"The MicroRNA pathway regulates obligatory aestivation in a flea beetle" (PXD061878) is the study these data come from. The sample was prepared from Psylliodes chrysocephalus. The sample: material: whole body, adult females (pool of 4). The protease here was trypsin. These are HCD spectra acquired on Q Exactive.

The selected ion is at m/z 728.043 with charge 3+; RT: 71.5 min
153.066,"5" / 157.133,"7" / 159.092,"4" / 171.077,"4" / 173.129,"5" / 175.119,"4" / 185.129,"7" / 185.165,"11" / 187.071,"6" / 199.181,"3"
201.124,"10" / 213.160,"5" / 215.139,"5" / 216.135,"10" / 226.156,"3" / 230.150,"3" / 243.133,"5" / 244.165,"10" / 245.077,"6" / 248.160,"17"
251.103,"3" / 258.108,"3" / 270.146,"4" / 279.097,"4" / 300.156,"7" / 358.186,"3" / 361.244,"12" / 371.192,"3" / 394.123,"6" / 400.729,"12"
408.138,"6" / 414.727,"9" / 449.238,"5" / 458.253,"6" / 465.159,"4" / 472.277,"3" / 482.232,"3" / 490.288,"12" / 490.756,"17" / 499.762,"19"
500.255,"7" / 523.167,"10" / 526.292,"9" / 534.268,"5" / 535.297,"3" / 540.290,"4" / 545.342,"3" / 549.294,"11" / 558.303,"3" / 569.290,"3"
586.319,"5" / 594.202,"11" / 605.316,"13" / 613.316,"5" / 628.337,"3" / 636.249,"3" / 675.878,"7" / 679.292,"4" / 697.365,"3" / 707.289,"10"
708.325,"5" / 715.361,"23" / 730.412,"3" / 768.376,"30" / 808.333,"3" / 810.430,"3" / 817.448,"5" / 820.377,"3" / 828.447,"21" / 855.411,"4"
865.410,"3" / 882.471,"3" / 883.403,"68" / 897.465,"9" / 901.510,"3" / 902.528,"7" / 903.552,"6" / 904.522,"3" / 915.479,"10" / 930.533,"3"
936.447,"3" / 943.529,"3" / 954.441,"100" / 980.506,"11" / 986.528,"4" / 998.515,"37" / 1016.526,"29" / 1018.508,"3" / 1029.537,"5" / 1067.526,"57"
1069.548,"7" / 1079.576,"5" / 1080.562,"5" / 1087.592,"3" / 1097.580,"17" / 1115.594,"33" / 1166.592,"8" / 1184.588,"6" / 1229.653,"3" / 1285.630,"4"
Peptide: SKIEQELSTVIADYDEITK
Certainty: firm
Molecular formula: C95H156N22O36
Backbone bonds with an ion: 15 of 18
Measured neutral mass: 2181.107 Da
Residues the ladder does not order: S1-K2, I3-Q5
Interpreted peaks: 248.160 y2; 361.244 y3; 490.288 y4; 605.316 y5; 768.376 y6; 883.403 y7; 954.441 y8; 1067.526 y9; 534.268 y9^2; 1166.592 y10; 216.135 b2; 586.319 b5; 715.361 b6; 358.186 b6^2; 828.447 b7; 414.727 b7^2; 915.479 b8; 1016.526 b9; 1115.594 b10; 558.303 b10^2; 1018.508 b18^2; 230.150 y2-18; 472.277 y4-18; 569.290 b5-17; 810.430 b7-18; 897.465 b8-18; 449.238 b8-18^2; 998.515 b9-18; 499.762 b9-18^2; 500.255 b9-17^2; 1097.580 b10-18; 549.294 b10-18^2; 157.133 int. IA-28; 173.129 int. LS-28; 185.129 int. IA; 185.165 int. VI-28; 187.071 int. AD; 201.124 int. LS; 213.160 int. VI; 215.139 int. IT; 243.133 int. IE; 245.077 int. DE; 251.103 int. DY-28; 258.108 int. EQ; 279.097 int. DY; 300.156 int. IAD; 371.192 int. IEQ; 394.123 int. DYD; 408.138 int. YDE; 465.159 int. ADYD; 523.167 int. DYDE